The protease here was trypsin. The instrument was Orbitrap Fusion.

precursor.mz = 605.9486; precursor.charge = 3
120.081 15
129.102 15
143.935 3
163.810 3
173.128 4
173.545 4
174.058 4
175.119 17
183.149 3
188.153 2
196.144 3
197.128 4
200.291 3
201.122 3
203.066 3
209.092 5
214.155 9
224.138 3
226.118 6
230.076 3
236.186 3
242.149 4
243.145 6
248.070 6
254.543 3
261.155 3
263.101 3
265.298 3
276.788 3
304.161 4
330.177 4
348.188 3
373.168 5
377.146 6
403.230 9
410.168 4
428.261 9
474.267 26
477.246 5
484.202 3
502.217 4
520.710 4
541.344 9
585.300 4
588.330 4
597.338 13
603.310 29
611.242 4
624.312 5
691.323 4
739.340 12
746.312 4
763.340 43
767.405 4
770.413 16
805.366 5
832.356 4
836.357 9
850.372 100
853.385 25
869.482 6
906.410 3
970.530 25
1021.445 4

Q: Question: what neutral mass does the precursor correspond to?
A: 1814.824 Da. Working: subtract the proton mass 1.00728 from the m/z, then multiply by 3.

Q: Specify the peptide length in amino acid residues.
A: It contains 15 residues.

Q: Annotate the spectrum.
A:
120.081 → Imm-F
173.128 → int. IS-CO
175.119 → y1
201.122 → int. IS
226.118 → b2-NH3
230.076 → int. DN
243.145 → b2
248.070 → int. SC[+57.0215]
263.101 → int. FD
304.161 → y2
330.177 → b3
373.168 → y6-H2O 2+
377.146 → int. FDN
403.230 → y3
410.168 → int. FFD
474.267 → y4
477.246 → b4
585.300 → y5-H2O
603.310 → y5
624.312 → b5
739.340 → b6
746.312 → y6-NH3
763.340 → y6
832.356 → y7-H2O
836.357 → b7-NH3
850.372 → y7
853.385 → b7

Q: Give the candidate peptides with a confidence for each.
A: NKSFFDNISC[+57.0215]EAVER, probability 99%

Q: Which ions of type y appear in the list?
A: y1, y2, y3, y4, y5, y6 and y7.

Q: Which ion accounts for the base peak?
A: The peak at m/z 850.372 is the ion y7, which here means the last 7 residues (SCEAVER), charge 1+.